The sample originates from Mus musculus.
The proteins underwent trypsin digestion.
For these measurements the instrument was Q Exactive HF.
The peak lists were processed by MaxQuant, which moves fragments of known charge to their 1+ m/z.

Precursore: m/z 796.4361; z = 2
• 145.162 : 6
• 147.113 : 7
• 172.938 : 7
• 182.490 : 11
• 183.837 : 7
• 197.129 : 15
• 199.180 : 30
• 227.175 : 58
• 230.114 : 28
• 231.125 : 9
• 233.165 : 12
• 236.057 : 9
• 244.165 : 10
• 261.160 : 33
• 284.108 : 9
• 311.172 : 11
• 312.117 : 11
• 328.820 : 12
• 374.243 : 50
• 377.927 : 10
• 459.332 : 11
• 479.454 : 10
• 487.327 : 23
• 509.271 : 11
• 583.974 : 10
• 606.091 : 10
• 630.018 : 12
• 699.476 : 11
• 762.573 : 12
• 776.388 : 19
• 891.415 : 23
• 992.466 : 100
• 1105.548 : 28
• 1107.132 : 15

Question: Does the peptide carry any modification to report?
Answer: Negative.

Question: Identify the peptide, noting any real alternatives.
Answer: LLFLITDGSVNNTGK - 99%

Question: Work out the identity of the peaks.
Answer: 147.11: y(1) +K, 776.39: y(8), 891.42: y(9) +D, 992.47: y(10) +T, 1105.55: y(11) +I, 227.18: b(2) +LL, 374.24: b(3) +F, 487.33: b(4) +L, 199.18: a(2), 459.33: a(4), 233.17: int. LF-CO, 261.16: int. LF

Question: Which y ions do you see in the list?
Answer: y1, y8, y9, y10 and y11.

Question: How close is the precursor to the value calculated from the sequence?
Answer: The computed m/z is 796.4381; the error is therefore -2.6 ppm.

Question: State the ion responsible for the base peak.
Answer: What appears at m/z 992.466 is y(10), namely the last 10 residues (TDGSVNNTGK), charge 1+.

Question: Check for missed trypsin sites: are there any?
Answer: Zero.